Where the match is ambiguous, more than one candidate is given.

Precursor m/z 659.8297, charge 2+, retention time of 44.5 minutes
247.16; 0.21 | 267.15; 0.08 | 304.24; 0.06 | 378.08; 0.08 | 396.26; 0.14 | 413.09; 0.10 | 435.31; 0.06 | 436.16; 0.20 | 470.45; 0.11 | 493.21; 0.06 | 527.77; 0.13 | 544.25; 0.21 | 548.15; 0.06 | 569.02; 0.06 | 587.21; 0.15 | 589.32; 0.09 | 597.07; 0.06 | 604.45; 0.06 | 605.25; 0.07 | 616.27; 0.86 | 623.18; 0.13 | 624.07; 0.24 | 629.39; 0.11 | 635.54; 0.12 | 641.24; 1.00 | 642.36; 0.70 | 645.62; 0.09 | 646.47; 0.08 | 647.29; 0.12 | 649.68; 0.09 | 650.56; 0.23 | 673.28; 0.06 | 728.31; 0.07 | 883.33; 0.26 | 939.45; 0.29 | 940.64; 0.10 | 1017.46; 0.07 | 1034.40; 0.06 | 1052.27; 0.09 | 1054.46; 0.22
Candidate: HEQFMPIPADK(+6.02), probability 35%
Peak labels:
247.16; 0.21 ? | 267.15; 0.08 b_2 | 304.24; 0.06 ? | 378.08; 0.08 b_3-NH3 | 396.26; 0.14 ? | 413.09; 0.10 ? | 435.31; 0.06 ? | 436.16; 0.20 y_4 | 470.45; 0.11 ? | 493.21; 0.06 ? | 527.77; 0.13 ? | 544.25; 0.21 ? | 548.15; 0.06 ? | 569.02; 0.06 ? | 587.21; 0.15 ? | 589.32; 0.09 ? | 597.07; 0.06 ? | 604.45; 0.06 ? | 605.25; 0.07 ? | 616.27; 0.86 ? | 623.18; 0.13 ? | 624.07; 0.24 ? | 629.39; 0.11 y_6-NH3 | 635.54; 0.12 ? | 641.24; 1.00 ? | 642.36; 0.70 ? | 645.62; 0.09 ? | 646.47; 0.08 ? | 647.29; 0.12 ? | 649.68; 0.09 ? | 650.56; 0.23 ? | 673.28; 0.06 b_5 | 728.31; 0.07 ? | 883.33; 0.26 b_7 | 939.45; 0.29 ? | 940.64; 0.10 ? | 1017.46; 0.07 ? | 1034.40; 0.06 ? | 1052.27; 0.09 y_9 | 1054.46; 0.22 ?

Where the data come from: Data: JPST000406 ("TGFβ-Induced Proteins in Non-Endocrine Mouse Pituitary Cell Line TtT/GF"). The sample is from Mus musculus. Conditions of this sample: strain: TtT/GF; material: cultured cells; silac mix: vehicle (light) and TGFβ (heavy); fraction: fraction 6. The protease used was trypsin. Recorded on LTQ Orbitrap. Low-resolution MS/MS; allow 0.5 m/z on fragment masses.